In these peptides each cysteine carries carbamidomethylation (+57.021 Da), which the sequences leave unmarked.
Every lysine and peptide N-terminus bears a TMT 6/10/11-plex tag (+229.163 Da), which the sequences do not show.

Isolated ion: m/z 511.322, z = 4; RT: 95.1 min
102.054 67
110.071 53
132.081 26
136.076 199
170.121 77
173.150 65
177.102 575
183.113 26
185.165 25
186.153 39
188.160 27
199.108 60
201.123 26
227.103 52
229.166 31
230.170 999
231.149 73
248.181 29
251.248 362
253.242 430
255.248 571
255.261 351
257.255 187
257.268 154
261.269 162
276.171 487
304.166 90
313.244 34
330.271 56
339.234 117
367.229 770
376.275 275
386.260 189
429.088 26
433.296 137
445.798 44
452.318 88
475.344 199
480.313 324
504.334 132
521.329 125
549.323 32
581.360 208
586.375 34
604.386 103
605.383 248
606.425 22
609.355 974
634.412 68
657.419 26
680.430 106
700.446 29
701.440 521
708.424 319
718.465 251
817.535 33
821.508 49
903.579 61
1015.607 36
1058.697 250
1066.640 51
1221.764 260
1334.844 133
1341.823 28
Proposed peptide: HLEVLYKPEVK (0.99)
Modified residues: only the fixed ones | Elemental formula: C88[13C]12H163N18[15N]3O23 | Monoisotopic mass: 2041.2544 Da | Intensity explained: 55% | Backbone bonds with an ion: 10 of 10 | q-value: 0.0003 | Measured neutral mass: 2041.259 Da
Ions assigned:
- y1, 376.275
- y2, 475.344
- y3, 604.386
- y4, 701.440
- y5, 1058.697
- y6, 1221.764
- y7, 1334.844
- b1, 367.229
- b2, 480.313
- b3, 609.355
- b4, 708.424
- b5, 821.508
- b7, 1341.823
- y3-H2O, 586.375
- a1, 339.234
- a2, 452.318
- a3, 581.360
- a4, 680.430
- int PE-CO, 199.108
- int PE, 227.103
- int YK, 521.329
- int LYK, 634.412
- immonium E, 102.054
- immonium H, 110.071
- immonium Y, 136.076
- whole tag, 230.170

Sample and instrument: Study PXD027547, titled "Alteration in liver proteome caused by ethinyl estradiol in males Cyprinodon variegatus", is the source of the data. The material is from Cyprinodon variegatus. Sample conditions: run type: fraction series; material: liver; sex: male; TMT mix: 5 ethinyl estradiol 100 ng/L pools and 5 solvent control (DMSO) pools; time: 7 days exposure. The enzyme used for digestion was trypsin. Instrument used: LTQ Orbitrap Elite.